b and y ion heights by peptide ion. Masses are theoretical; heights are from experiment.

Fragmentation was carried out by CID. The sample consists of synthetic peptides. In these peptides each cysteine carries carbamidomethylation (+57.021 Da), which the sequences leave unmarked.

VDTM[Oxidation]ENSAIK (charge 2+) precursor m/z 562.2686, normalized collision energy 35
215.103 44 b2+
260.197 26 y2+
316.150 25 b3+
331.179 51 y6++
331.234 51 y3+
404.697 19 y7++
418.266 70 y4+
455.221 999 y8++
463.186 34 b4+
512.734 300 y9++
532.309 151 y5+
592.228 25 b5+
661.352 150 y6+
706.271 18 b6+
793.303 8 b7+
808.387 86 y7+
864.340 25 b8+
909.435 173 y8+
977.424 91 b9+
1024.462 67 y9+

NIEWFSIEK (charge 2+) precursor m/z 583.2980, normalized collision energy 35
228.134 209 b2+
276.155 20 y2+
312.174 1 y5++
357.177 104 b3+
389.239 21 y3+
476.271 89 y4+
526.277 51 y8++
543.256 63 b4+
623.340 133 y5+
690.325 48 b5+
777.357 16 b6+
809.419 288 y6+
890.441 10 b7+
938.462 999 y7+
1019.483 23 b8+
1051.546 3 y8+

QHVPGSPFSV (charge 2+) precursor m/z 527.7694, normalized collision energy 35
205.118 215 y2+
266.125 110 b2+
303.653 2 b6++
352.180 51 b7++
352.187 51 y3+
365.193 634 b3+
425.714 114 b8++
449.239 559 y4+
462.246 31 b4+
469.230 999 b9++
519.267 476 b5+
536.271 20 y5+
593.293 24 y6+
606.299 385 b6+
690.346 633 y7+
703.352 15 b7+
789.414 32 y8+
850.421 373 b8+
926.473 3 y9+
937.453 59 b9+

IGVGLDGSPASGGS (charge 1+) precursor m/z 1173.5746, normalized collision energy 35
378.162 12 y5+
440.287 11 b5+
475.215 999 y6+
555.314 111 b6+
562.247 161 y7+
612.335 32 b7+
619.268 300 y8+
699.367 303 b8+
734.295 479 y9+
796.420 21 b9+
847.379 162 y10+
867.457 327 b10+
904.401 693 y11+
954.489 280 b11+
1003.469 318 y12+
1011.511 199 b12+
1060.491 184 y13+
1068.532 361 b13+

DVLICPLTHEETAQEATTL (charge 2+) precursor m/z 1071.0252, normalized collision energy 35
328.187 29 b3+
334.197 29 y3+
405.234 45 y4+
441.271 63 b4+
525.276 4 b9++
534.277 116 y5+
589.797 7 b10++
601.301 74 b5+
615.286 9 y11++
654.319 16 b11++
662.336 288 y6+
698.354 28 b6+
704.842 34 b12++
733.373 93 y7+
740.361 86 b13++
770.878 11 y14++
804.390 153 b14++
811.438 61 b7+
834.420 139 y8+
850.893 104 y15++
868.912 338 b15++
904.430 806 b16++
907.435 53 y16++
912.486 61 b8+
954.954 999 b17++
963.977 79 y17++
1005.478 733 b18++
1013.512 303 y18++
1049.545 51 b9+
1092.505 8 y10+
1178.587 52 b10+
1229.564 67 y11+
1307.630 499 b11+
1330.612 34 y12+
1408.678 321 b12+
1443.696 13 y13+
1479.715 873 b13+
1540.749 133 y14+
1607.773 634 b14+
1700.780 112 y15+
1736.816 299 b15+
1807.853 188 b16+
1813.864 2 y16+
1908.901 12 b17+
1926.948 1 y17+

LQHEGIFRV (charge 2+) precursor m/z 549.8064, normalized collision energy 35
242.150 73 b2+
254.629 1 b4++
274.187 20 y2+
283.140 2 b5++
296.184 1 y5++
379.209 108 b3+
413.216 3 b7++
421.256 76 y3+
429.235 999 y7++
491.267 181 b8++
493.264 30 y8++
508.251 92 b4+
534.340 27 y4+
565.273 13 b5+
591.361 232 y5+
678.357 42 b6+
720.404 177 y6+
825.425 23 b7+
857.463 344 y7+
981.526 3 b8+
985.521 2 y8+

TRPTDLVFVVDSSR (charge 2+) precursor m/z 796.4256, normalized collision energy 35
258.156 114 b2+
262.151 13 y2+
349.183 636 y3+
355.209 5 b3+
392.222 10 b7++
405.211 5 y7++
456.257 23 b4+
464.210 68 y4+
465.756 24 b8++
511.287 11 y9++
515.290 23 b9++
563.278 73 y5+
571.283 969 b5+
619.325 7 y11++
622.338 11 b11++
662.347 74 y6+
667.851 71 y12++
684.367 66 b6+
709.370 17 b13++
745.902 33 y13++
783.436 119 b7+
809.415 183 y7+
908.484 125 y8+
930.504 100 b8+
1021.568 999 y9+
1029.573 131 b9+
1128.641 106 b10+
1136.595 77 y10+
1237.642 24 y11+
1243.668 844 b11+
1330.700 17 b12+
1334.695 720 y12+
1417.732 46 b13+

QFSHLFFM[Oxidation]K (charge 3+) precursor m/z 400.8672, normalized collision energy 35
147.113 50 y1+
221.112 60 y3++
276.134 59 b2+
294.148 136 y2+
294.646 136 y4++
307.158 69 b5++
351.188 321 y5++
363.166 27 b3+
380.692 51 b6++
419.718 192 y6++
441.217 999 y3+
454.227 56 b7++
463.234 855 y7++
500.225 88 b4+
527.744 132 b8++
536.768 55 y8++
588.285 290 y4+
613.309 14 b5+
701.369 56 y5+
907.446 4 b7+

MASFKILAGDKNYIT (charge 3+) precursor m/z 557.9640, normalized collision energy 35
203.085 16 b2+
233.150 6 y2+
283.144 1 b5++
290.117 2 b3+
339.686 1 b6++
377.193 1 y6++
396.213 12 y3+
396.228 12 b7++
405.703 6 y7++
431.746 16 b8++
437.185 2 b4+
441.222 6 y8++
460.257 3 b9++
497.764 9 y9++
510.256 8 y4+
517.771 73 b10++
565.280 2 b5+
581.818 2 b11++
618.353 6 y11++
638.351 7 y5+
638.840 7 b12++
678.364 10 b6+
720.371 481 b13++
735.404 225 y13++
753.378 9 y6+
770.922 100 y14++
776.913 999 b14++
791.448 22 b7+
810.399 18 y7+
862.486 18 b8+
881.436 9 y8+
919.507 3 b9+
994.520 1 y9+
1034.534 12 b10+
1162.629 1 b11+

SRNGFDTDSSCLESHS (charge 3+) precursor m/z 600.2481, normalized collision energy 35
208.106 6 b4++
230.095 6 y4++
243.109 37 y2+
244.140 27 b2+
286.637 27 y5++
330.141 55 y3+
339.154 42 b6++
358.183 36 b3+
366.653 73 y6++
389.678 42 b7++
410.169 48 y7++
415.205 78 b4+
447.191 123 b8++
453.685 72 y8++
459.183 183 y4+
490.707 288 b9++
511.198 148 y9++
534.223 310 b10++
562.273 170 b5+
572.267 999 y5+
614.238 72 b11++
619.236 24 y11++
670.780 135 b12++
677.300 100 b6+
692.770 40 y12++
721.280 51 y13++
732.298 156 y6+
735.302 172 b13++
778.302 223 y14++
778.348 223 b7+
778.818 223 b14++
819.330 114 y7+
847.347 234 b15++
856.352 46 y15++
893.375 65 b8+
906.362 73 y8+
980.407 73 b9+
1021.389 23 y9+
1067.439 17 b10+
1122.437 3 y10+